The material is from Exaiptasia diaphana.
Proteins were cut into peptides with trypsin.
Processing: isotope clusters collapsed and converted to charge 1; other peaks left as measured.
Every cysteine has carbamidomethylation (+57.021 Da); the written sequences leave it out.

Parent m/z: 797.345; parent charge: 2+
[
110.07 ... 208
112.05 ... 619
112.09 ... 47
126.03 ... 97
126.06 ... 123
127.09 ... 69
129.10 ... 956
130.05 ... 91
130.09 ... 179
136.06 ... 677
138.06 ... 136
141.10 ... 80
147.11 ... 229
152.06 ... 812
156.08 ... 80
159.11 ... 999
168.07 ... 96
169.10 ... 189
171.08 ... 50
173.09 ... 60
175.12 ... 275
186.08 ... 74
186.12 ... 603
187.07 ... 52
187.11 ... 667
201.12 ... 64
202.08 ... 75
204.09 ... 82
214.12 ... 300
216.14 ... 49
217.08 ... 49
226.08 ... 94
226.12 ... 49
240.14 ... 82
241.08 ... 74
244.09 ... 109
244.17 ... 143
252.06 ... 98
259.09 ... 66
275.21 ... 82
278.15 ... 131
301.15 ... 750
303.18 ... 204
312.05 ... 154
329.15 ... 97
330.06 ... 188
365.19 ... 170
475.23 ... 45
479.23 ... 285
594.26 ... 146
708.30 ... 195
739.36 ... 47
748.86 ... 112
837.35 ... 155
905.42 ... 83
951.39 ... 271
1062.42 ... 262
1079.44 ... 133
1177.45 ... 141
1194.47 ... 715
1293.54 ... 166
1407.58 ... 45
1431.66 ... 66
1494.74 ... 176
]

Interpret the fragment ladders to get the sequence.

A neutral mass of 1592.675 Da follows from the precursor at m/z 797.345 with charge 2+.

y fragments, read from the C-terminus, starting with one water and one proton (19.018):
y1 147.11: +128.09 = K
y2 278.15: +131.04 = M
y3 365.19: +87.04 = S
y4 479.23: +114.04 = N
y5 594.26: +115.03 = D
y6 708.30: +114.04 = N
y7 837.35: +129.05 = E
y8 951.39: +114.04 = N
y9 1079.44: +128.05 = Q
y10 1194.47: +115.03 = D
y11 1293.54: +99.07 = V
y12 1407.58: +114.04 = N
Last y ion to whole peptide (MH+): 186.10 = a gap that fits S + V (order open)

Starting from a proton (1.007), the b series reads from the N-terminus:
b2 187.11: +186.10 = a gap that fits S + V (order open)
b3 301.15: +114.04 = N

So far the sequence reads [186.10 Da]NVDQNENDNSMK, with masses in place of the unread parts.

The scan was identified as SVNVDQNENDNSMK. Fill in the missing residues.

The gap of 186.10 is SV, calculated 186.100.
Calculated mass 1592.674 Da; observed 1592.675 Da.

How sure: confident, 99%
Peak labels: 159.11 = a2, 129.10 = y1-H2O, 301.15 = b3, 1194.47 = y10, 187.11 = b2, 186.12 = int(VN-CO), 214.12 = int(VN), 479.23 = y4, 951.39 = y8, 1062.42 = y9-NH3, 147.11 = y1, 708.30 = y6, 169.10 = b2-H2O, 130.09 = y1-NH3, 365.19 = y3, 1293.54 = y11, 837.35 = y7, 594.26 = y5, 1177.45 = y10-NH3, 1079.44 = y9, 278.15 = y2, 244.09 = int(DQ), 329.15 = int(NVD), 202.08 = int(NS), 1407.58 = y12